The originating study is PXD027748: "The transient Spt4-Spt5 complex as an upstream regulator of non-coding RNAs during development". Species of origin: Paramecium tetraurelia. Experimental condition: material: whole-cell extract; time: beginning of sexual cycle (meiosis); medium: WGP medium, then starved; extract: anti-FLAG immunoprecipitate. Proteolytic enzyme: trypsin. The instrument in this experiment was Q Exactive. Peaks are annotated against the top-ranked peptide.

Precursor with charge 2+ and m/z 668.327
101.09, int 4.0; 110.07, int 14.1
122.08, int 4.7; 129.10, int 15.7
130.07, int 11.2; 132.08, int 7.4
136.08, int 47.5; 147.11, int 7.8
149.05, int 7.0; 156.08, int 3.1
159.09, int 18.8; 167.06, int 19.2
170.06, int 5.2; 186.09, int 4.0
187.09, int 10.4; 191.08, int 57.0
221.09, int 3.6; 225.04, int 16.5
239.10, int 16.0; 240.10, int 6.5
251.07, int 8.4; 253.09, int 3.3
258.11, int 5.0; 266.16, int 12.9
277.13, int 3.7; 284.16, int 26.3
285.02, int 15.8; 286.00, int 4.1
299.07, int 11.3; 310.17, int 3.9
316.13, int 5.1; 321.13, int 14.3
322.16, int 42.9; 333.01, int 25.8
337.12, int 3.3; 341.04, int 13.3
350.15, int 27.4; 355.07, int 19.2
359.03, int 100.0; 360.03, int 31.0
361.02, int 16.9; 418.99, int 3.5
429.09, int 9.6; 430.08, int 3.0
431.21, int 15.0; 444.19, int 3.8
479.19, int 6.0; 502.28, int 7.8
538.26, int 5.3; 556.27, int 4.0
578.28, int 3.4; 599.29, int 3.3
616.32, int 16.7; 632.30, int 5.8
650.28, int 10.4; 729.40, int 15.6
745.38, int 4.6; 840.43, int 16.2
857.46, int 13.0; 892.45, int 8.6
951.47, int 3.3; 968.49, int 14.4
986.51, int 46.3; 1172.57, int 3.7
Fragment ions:
y1 147.11
y4 502.28
y5 616.32
y6 729.40
y7 857.46
y8 986.51
y9 1172.57
b2 350.15
b3 479.19
y1-H2O 129.10
y2-H2O 266.16
y5-NH3 599.29
y7-NH3 840.43
y8-H2O 968.49
y9-NH3(2+) 578.28
a2 322.16
int(WEQ) 444.19
Imm-H 110.07
Imm-Y 136.08
Imm-W 159.09
Hits: {"YWEQINAFHK": "99%"}
Monoisotopic mass: 1334.6408 Da | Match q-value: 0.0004 | Precursor neutral mass: 1334.639 Da | Stretches of unproven order: A7-H9